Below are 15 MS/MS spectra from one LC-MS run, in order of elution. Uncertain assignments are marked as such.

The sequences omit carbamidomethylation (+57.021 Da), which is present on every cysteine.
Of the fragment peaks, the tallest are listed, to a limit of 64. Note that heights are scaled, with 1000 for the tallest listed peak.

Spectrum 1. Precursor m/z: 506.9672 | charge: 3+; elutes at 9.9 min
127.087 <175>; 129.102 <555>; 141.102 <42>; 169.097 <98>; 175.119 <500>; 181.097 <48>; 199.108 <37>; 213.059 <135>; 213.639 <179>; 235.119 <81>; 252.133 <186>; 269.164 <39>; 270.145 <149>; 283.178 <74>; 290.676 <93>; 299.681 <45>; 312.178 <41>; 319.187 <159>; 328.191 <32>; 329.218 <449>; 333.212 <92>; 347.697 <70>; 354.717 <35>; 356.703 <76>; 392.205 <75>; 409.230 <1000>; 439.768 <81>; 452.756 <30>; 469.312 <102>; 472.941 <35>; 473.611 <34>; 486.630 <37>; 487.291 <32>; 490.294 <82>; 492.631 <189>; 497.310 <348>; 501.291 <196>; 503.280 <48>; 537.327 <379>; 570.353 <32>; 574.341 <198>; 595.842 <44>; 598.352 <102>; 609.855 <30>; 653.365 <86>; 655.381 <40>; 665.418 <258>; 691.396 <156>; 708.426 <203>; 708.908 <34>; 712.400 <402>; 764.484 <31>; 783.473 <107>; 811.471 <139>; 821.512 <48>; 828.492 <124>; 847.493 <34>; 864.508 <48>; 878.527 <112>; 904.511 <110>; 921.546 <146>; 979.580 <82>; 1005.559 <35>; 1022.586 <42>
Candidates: no peptide assigned

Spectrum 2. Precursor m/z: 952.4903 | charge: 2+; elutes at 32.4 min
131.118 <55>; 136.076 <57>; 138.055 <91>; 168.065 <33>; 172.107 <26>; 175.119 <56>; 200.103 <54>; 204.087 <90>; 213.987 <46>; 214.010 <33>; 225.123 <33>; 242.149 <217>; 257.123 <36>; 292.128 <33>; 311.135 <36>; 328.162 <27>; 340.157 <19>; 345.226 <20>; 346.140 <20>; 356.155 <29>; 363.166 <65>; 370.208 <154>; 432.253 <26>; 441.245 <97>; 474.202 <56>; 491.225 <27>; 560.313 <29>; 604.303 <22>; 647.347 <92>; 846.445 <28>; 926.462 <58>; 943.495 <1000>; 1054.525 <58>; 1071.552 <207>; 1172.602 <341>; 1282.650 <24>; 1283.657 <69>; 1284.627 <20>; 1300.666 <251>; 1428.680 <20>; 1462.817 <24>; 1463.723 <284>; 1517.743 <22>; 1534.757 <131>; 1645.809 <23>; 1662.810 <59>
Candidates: not identified

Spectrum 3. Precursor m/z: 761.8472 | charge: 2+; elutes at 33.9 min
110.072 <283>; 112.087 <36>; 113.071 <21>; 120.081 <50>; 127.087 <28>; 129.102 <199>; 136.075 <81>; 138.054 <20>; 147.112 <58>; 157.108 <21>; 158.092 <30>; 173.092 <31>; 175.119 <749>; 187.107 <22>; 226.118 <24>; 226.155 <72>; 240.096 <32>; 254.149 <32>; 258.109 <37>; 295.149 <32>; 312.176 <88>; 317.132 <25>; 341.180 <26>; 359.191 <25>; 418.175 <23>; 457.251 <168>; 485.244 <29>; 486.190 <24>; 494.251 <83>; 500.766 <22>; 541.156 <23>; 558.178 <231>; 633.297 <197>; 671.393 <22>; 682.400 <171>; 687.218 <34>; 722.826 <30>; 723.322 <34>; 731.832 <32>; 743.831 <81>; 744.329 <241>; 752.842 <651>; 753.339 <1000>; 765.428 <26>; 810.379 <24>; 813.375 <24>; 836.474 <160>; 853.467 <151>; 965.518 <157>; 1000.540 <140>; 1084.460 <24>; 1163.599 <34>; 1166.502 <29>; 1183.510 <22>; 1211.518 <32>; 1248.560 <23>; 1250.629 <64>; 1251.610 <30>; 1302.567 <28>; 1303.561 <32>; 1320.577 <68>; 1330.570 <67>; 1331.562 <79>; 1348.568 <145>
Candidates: unidentified

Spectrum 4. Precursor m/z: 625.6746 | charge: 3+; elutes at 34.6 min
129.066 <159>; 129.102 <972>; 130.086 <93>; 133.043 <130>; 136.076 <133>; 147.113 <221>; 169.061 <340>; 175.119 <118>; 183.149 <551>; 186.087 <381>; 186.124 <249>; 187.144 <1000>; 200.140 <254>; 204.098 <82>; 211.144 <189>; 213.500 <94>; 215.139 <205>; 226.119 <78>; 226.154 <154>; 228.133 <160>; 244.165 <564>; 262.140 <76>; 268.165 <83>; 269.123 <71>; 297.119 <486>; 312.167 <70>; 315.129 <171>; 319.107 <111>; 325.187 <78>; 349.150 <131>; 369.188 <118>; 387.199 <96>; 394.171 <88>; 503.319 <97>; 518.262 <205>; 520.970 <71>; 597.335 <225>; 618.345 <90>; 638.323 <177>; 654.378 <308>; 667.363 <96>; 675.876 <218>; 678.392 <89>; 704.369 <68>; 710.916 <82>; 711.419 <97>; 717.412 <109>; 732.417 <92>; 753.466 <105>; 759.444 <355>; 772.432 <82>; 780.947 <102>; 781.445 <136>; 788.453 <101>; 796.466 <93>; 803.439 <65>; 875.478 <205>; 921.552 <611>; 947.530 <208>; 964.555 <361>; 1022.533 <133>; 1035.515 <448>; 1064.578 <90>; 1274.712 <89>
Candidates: no peptide assigned

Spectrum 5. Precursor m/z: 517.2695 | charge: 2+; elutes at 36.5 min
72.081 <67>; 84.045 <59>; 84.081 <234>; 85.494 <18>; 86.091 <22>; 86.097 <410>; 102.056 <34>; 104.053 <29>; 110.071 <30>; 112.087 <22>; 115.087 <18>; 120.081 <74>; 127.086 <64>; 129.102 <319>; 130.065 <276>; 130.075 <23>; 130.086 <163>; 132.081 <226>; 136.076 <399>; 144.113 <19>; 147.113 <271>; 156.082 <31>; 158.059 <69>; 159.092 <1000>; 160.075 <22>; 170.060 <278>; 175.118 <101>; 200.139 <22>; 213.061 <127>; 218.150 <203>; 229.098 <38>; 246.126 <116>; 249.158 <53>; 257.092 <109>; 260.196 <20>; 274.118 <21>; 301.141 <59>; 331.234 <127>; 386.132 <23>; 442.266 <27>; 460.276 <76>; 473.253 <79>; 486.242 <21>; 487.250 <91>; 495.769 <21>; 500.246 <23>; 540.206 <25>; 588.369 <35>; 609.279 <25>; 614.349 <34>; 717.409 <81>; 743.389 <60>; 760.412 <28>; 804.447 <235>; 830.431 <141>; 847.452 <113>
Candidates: no reliable match

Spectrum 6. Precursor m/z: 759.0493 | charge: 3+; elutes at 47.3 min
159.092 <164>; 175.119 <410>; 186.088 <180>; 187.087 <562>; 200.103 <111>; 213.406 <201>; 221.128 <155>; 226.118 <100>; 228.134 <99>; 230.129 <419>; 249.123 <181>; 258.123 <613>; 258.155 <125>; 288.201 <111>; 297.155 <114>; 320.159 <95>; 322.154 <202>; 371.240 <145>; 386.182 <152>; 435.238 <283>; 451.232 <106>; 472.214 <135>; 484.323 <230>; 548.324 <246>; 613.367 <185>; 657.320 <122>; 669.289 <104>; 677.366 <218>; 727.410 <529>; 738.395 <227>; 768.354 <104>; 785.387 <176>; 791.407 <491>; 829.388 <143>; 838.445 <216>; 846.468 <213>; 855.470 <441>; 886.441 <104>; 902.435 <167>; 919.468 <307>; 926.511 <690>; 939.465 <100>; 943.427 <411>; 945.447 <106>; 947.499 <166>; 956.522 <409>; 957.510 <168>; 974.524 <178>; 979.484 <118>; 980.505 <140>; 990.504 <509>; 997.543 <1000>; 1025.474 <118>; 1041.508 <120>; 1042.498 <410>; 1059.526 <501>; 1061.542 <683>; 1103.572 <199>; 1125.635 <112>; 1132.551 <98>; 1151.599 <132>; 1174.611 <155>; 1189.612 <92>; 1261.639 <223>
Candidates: no confident match

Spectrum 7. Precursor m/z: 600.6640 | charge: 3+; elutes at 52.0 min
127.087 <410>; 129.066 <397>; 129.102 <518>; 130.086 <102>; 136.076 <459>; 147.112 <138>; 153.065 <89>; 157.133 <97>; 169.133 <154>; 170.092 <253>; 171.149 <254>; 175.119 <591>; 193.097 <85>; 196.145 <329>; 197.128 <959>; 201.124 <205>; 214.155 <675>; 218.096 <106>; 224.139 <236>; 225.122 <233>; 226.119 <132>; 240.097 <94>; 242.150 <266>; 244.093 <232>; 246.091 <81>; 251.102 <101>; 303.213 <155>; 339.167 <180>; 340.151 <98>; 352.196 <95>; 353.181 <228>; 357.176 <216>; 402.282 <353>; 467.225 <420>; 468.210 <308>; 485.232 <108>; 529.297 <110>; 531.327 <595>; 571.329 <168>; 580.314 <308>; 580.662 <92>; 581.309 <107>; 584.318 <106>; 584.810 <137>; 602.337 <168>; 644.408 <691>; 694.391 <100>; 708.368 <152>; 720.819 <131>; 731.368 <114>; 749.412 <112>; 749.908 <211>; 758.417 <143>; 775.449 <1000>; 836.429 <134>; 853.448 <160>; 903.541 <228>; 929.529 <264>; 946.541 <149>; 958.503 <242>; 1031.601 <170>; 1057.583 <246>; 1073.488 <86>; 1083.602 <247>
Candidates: unknown

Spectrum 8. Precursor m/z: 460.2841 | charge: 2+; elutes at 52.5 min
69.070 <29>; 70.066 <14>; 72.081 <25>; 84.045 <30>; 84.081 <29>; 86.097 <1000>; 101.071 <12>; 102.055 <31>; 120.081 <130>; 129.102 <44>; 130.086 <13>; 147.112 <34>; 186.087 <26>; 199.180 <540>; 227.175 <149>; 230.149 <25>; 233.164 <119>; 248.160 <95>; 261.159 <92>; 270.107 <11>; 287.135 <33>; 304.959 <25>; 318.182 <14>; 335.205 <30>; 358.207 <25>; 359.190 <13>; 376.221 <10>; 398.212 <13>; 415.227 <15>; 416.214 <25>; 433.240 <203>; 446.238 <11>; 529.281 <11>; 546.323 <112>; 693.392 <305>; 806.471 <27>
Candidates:
  IIFIGQTK [0.85]
  LIFIGQTK [0.15]
The I/L forms fit the peaks equally well.
Elemental formula: C44H74N10O11
Theoretical neutral mass: 918.5539 Da
Explained peaks for the first candidate: Imm-Q-NH3 84.045, Imm-K-NH3 84.081, Imm-L/I 86.097, Imm-Q 101.071, Imm-F 120.081, y1-H2O 129.102, y1-NH3 130.086, y1 147.112, int GQ 186.087, a2 199.180, b2 227.175, y2-H2O 230.149, int IF-CO 233.164, y2 248.160, int IF 261.159, int GQT 287.135, int FIG 318.182, y3-H2O 358.207, y3-NH3 359.190, y3 376.221, y4-H2O 415.227, y4-NH3 416.214, y4 433.240, int FIGQ 446.238, y5 546.323, y6 693.392, y7 806.471

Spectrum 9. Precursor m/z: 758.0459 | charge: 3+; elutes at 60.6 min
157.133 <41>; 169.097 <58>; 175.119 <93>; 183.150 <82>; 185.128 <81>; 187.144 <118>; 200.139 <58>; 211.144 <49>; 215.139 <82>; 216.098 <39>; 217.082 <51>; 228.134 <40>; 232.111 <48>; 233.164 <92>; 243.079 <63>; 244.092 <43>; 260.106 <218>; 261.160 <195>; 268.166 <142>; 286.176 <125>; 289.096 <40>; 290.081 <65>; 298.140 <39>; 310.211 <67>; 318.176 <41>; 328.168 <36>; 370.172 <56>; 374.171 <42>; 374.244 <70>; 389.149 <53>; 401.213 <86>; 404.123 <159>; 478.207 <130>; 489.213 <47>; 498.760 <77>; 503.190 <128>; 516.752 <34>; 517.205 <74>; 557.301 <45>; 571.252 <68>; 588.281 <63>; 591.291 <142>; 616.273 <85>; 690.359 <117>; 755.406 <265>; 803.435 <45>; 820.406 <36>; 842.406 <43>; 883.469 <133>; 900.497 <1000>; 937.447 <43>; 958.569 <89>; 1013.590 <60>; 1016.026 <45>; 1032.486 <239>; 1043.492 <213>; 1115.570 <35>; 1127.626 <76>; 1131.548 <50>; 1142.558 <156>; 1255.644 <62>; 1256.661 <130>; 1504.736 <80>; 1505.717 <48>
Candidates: unidentified

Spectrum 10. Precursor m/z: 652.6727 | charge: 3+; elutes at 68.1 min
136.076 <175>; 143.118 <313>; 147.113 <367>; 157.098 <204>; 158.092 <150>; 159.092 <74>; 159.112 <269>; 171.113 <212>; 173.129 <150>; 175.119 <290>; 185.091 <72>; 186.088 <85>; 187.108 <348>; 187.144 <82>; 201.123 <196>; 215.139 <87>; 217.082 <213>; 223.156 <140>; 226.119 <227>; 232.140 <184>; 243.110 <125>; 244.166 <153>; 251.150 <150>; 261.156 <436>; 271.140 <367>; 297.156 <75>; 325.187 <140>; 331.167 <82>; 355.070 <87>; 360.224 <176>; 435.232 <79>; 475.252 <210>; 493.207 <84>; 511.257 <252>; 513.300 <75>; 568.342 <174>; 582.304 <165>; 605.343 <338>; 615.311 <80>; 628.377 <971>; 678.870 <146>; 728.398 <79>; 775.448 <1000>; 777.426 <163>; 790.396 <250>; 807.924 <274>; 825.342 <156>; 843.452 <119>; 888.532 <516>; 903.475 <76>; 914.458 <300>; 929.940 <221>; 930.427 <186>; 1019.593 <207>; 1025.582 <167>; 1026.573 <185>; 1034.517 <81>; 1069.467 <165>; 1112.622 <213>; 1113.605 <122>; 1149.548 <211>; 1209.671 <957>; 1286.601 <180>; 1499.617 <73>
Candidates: none found

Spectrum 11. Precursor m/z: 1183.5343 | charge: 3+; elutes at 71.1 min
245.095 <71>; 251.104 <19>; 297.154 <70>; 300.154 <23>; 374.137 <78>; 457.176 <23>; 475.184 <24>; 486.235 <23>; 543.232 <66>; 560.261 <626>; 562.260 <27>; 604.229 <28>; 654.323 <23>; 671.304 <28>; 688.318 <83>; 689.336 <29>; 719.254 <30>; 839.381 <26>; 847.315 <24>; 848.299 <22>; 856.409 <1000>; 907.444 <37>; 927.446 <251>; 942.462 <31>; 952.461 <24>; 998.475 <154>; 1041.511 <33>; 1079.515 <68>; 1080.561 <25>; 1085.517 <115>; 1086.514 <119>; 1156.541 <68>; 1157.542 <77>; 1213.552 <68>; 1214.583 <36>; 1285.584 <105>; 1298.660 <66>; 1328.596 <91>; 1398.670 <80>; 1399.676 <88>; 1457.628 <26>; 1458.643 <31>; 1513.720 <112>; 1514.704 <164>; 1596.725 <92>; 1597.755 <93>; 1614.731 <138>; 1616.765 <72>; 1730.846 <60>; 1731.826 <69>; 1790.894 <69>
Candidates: unknown

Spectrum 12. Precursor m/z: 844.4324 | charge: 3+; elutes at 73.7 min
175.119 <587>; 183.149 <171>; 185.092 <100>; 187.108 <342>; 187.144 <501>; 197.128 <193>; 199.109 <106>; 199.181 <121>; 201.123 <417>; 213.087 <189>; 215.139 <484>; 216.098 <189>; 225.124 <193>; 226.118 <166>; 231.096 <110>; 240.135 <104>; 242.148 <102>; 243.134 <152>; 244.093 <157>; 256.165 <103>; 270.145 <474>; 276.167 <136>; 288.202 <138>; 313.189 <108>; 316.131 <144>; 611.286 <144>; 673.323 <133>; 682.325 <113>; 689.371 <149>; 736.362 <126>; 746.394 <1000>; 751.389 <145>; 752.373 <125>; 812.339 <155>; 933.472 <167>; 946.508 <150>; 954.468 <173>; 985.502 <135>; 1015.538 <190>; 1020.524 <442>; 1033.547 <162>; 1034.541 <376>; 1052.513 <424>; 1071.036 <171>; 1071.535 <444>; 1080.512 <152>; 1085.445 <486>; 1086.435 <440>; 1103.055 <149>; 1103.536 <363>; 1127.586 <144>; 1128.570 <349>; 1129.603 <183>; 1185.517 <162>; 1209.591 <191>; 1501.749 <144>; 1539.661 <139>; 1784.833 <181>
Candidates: none found

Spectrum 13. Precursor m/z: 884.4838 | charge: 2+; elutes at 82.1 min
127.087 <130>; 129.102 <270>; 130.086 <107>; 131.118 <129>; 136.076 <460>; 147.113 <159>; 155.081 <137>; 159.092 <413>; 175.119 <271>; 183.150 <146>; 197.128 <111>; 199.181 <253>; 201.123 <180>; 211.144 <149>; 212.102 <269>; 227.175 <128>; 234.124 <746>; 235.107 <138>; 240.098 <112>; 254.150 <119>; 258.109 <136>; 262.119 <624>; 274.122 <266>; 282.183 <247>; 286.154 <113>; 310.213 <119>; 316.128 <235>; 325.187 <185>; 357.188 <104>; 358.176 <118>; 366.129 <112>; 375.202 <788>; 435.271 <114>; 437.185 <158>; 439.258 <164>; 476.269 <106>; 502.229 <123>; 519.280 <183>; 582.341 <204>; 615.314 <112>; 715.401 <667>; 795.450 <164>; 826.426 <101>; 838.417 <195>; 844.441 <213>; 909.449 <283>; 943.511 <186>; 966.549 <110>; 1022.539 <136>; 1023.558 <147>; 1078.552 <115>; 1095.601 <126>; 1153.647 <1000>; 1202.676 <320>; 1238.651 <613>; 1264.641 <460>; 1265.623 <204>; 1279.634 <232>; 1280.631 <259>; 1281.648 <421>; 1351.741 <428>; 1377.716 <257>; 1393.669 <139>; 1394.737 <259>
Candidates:
  ISVWEPLVEPVLDSGK [0.90]
Elemental formula: C82H130N18O25
Theoretical neutral mass: 1766.9455 Da
Explained peaks: y1-H2O 129.102, y1-NH3 130.086, y1 147.113, Imm-W 159.092, b2 201.123, b3-H2O 282.183, int PLV 310.213, int EPLV 439.258, int SVWE 502.229, y5 519.280, b5 615.314, y7 715.401, y8-H2O 826.426, y8 844.441, y9 943.511, y11 1153.647
Probable co-eluting peptide: LCYVALDFEQEMQIASTSSSLEK, 3+, precursor 883.75. Ions: b2 274.122, b3 437.185, y4 476.269, y8 838.417, y9 909.449, y10 1022.539

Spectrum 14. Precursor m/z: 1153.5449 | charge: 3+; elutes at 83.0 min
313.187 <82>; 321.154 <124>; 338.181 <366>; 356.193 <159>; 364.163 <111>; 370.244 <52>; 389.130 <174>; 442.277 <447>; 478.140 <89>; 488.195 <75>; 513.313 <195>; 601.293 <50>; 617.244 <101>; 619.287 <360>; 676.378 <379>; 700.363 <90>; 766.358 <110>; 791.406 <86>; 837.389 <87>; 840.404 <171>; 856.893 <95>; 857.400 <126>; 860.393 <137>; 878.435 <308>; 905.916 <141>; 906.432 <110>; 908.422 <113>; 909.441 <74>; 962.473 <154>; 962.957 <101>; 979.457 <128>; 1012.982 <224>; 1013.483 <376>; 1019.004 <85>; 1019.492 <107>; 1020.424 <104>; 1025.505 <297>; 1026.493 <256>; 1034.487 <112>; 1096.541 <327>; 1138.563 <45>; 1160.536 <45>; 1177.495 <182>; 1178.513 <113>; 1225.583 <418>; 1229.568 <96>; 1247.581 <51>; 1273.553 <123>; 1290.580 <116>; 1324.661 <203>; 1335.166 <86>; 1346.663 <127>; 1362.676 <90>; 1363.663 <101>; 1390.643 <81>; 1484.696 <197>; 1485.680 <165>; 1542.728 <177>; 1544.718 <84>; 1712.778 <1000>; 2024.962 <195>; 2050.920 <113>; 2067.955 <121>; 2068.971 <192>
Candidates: none found

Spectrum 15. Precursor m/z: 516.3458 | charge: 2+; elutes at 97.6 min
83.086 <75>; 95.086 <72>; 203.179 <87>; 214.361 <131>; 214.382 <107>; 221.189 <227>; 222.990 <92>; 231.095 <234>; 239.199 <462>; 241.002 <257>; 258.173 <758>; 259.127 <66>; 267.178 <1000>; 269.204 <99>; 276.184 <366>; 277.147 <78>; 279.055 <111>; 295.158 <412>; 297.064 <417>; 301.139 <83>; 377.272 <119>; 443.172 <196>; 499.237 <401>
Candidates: no peptide assigned

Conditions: This one is from Dreissena polymorpha. The digestion used trypsin. The instrument in this experiment was Q Exactive.